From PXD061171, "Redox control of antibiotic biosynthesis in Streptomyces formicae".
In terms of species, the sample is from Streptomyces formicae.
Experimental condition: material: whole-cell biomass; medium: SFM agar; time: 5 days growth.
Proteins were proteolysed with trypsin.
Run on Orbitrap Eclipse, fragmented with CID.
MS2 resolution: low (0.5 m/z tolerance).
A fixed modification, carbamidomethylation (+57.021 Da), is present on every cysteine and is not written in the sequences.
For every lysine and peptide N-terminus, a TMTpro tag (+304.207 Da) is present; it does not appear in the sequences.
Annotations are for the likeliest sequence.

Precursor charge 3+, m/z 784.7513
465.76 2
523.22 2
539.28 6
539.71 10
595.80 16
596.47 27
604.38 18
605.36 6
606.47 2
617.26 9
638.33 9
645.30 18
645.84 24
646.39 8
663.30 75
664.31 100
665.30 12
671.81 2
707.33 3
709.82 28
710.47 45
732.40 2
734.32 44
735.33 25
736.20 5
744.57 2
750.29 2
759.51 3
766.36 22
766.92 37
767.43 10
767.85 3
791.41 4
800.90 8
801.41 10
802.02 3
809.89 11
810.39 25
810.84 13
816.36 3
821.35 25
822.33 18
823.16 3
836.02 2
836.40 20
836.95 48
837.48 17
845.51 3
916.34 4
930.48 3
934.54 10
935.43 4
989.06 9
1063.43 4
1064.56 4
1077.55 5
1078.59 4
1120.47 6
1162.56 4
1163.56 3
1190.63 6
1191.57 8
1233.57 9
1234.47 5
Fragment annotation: y5 663.30 | y6 734.32 | y7 821.35 | y8 934.54 | y9 1063.43 | y10 1162.56 | y11 2+ 638.33 | b3 604.38 | b6 930.48 | b7 1077.55 | b8 1190.63 | b8 2+ 595.80 | b9 2+ 645.84 | b10 2+ 709.82 | b11 2+ 766.92 | b12 2+ 810.39 | b13 2+ 845.51 | b12-H2O 2+ 800.90 | b13-H2O 2+ 836.40 | b3 13C 605.36 | y6 13C 735.33 | y8 13C 935.43 | b7 13C 1078.59 | y10 13C 1163.56
Interpretation: TVVPNDFIVELSAPDFER
P(correct): 99%
Modifications: only the fixed ones | Matched intensity: 46% | Cleavages seen: 9 of 17 | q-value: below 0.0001 | Order taken from the database: T1-V3, P4-D6, P14-R18